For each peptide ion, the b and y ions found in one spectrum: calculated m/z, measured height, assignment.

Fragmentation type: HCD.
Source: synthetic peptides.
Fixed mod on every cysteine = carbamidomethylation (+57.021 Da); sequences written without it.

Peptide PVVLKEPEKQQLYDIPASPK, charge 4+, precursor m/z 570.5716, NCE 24
147.11; 6 [y1],
197.13; 21 [b2],
244.17; 12 [y2],
250.15; 34 [y5^2],
296.20; 7 [b3],
306.69; 4 [y6^2],
331.20; 3 [y3],
333.71; 8 [b6^2],
402.23; 5 [y4],
409.28; 5 [b4],
445.73; 5 [y8^2],
446.76; 4 [b8^2],
463.94; 14 [b12^3],
499.29; 100 [y5],
538.62; 15 [y14^3],
556.64; 53 [b14^3],
594.33; 17 [b15^3],
612.37; 8 [y6],
662.03; 5 [y17^3],
695.05; 34 [y18^3],
727.40; 33 [y7],
728.08; 9 [y19^3],
807.43; 18 [y14^2],
834.45; 42 [b14^2],
890.46; 22 [y8],
891.00; 7 [b15^2]

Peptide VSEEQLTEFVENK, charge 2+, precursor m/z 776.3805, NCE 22
147.11; 8 [y1],
187.11; 14 [b2],
261.16; 31 [y2],
316.15; 10 [b3],
390.20; 52 [y3],
445.19; 25 [b4],
489.27; 30 [y4],
490.26; 3 [y8^2],
554.29; 3 [y9^2],
573.25; 25 [b5],
618.81; 5 [y10^2],
636.34; 39 [y5],
683.33; 25 [y11^2],
686.34; 35 [b6],
726.85; 22 [y12^2],
765.38; 39 [y6],
787.38; 9 [b7],
866.43; 100 [y7],
916.43; 14 [b8],
979.51; 63 [y8],
1063.49; 18 [b9],
1107.57; 43 [y9],
1162.56; 21 [b10],
1236.61; 32 [y10],
1291.61; 10 [b11],
1365.65; 15 [y11],
1405.65; 3 [b12],
1452.69; 10 [y12]

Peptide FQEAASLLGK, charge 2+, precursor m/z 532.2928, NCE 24
147.11; 12 [y1],
204.13; 12 [y2],
276.13; 70 [b2],
317.22; 6 [y3],
405.18; 14 [b3],
458.76; 13 [y9^2],
476.21; 4 [b4],
517.33; 7 [y5],
588.37; 13 [y6],
659.41; 27 [y7],
747.37; 25 [b7],
788.45; 100 [y8]

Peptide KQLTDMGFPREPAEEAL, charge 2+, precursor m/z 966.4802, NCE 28
132.10; 4 [y1],
257.16; 14 [b2],
370.24; 29 [b3],
471.29; 8 [b4],
586.32; 44 [b5],
629.31; 16 [y6],
717.36; 17 [b6],
736.37; 5 [b13^2],
758.36; 5 [y7],
774.38; 7 [b7],
800.89; 27 [b14^2],
865.41; 71 [b15^2],
900.93; 100 [b16^2],
902.43; 14 [y16^2],
921.45; 44 [b8],
1011.51; 88 [y9],
1158.58; 15 [y10],
1215.60; 37 [y11],
1303.65; 10 [b11],
1346.64; 34 [y12],
1461.67; 12 [y13],
1562.72; 8 [y14]

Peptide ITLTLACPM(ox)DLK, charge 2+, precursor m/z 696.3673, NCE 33
147.11; 11 [y1],
215.14; 96 [b2],
260.20; 17 [y2],
328.22; 8 [b3],
375.22; 10 [y3],
390.17; 4 [y6^2],
425.69; 1 [y7^2],
429.27; 19 [b4],
482.24; 2 [y8^2],
522.26; 4 [y4],
532.76; 2 [y9^2],
542.35; 2 [b5],
613.39; 2 [b6],
619.31; 100 [y5],
779.34; 53 [y6],
850.38; 89 [y7],
963.46; 43 [y8],
1064.51; 41 [y9],
1132.54; 1 [b10],
1177.60; 17 [y10],
1278.64; 6 [y11]

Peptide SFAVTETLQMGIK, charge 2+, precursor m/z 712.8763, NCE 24
147.11; 16 [y1],
235.11; 47 [b2],
306.14; 79 [b3],
317.22; 17 [y3],
405.21; 23 [b4],
689.40; 15 [y6],
790.45; 30 [y7],
919.49; 31 [y8],
1020.54; 100 [y9],
1119.61; 22 [y10],
1190.64; 25 [y11]

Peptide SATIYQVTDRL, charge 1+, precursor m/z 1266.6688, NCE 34
260.12; 22 [b3],
288.20; 100 [y2],
373.21; 21 [b4],
536.27; 13 [b5],
603.35; 10 [y5]

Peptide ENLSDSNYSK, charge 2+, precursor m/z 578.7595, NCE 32
147.11; 69 [y1],
234.14; 32 [y2],
244.09; 28 [b2],
397.21; 11 [y3],
598.28; 41 [y5],
713.31; 65 [y6],
800.34; 100 [y7],
913.43; 31 [y8]

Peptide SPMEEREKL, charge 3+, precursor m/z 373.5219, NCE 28
132.10; 13 [y1],
185.09; 13 [b2],
260.20; 4 [y2],
337.70; 16 [y5^2],
402.22; 19 [y6^2],
467.74; 100 [y7^2],
516.26; 53 [y8^2],
545.34; 8 [y4],
674.38; 26 [y5],
803.43; 52 [y6],
934.47; 28 [y7]

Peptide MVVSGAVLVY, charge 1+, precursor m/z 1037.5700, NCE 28
182.08; 1 [y1],
231.12; 8 [b2],
281.15; 4 [y2],
330.18; 9 [b3],
394.23; 1 [y3],
417.22; 5 [b4],
474.24; 5 [b5],
493.30; 1 [y4],
545.28; 100 [b6],
621.36; 1 [y6],
644.34; 83 [b7],
708.39; 1 [y7],
757.43; 82 [b8],
856.50; 17 [b9]

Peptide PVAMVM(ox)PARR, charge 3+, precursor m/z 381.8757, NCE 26
175.12; 16 [y1],
197.13; 18 [b2],
268.17; 3 [b3],
373.21; 13 [y6^2],
438.73; 11 [y7^2],
474.25; 100 [y8^2],
498.27; 2 [b5],
499.31; 3 [y4],
523.78; 51 [y9^2]